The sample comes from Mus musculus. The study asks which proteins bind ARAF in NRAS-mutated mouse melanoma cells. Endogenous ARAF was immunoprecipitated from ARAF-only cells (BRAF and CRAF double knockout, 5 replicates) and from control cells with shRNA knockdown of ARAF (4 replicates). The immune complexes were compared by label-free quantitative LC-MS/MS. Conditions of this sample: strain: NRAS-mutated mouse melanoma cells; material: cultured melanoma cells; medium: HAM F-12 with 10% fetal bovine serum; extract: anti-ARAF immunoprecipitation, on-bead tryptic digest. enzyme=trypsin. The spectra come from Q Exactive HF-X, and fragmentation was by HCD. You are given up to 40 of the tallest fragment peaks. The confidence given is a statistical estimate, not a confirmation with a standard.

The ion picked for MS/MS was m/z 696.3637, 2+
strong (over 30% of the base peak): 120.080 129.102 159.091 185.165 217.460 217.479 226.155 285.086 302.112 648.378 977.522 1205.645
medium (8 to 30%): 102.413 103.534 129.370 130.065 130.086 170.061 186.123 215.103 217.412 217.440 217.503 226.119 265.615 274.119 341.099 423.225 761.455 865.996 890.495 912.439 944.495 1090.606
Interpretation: WDLSELPKFEK
Reliability: confident
Molecular formula: C66H98N14O19
Theoretical neutral mass: 1390.7133 Da
Intensity explained: 57%
Bond coverage: 7 of 10
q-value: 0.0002
Organism: Mus musculus
Neutral mass: 1390.713 Da
Labelled peaks: 120.080 = immonium F, 129.102 = y(1)-H2O, 130.086 = y(1)-NH3, 159.091 = immonium W, 226.155 = int. PK, 274.119 = a(2), 302.112 = b(2), 423.225 = y(3), 648.378 = y(5), 761.455 = y(6), 890.495 = y(7), 977.522 = y(8), 1090.606 = y(9), 1205.645 = y(10)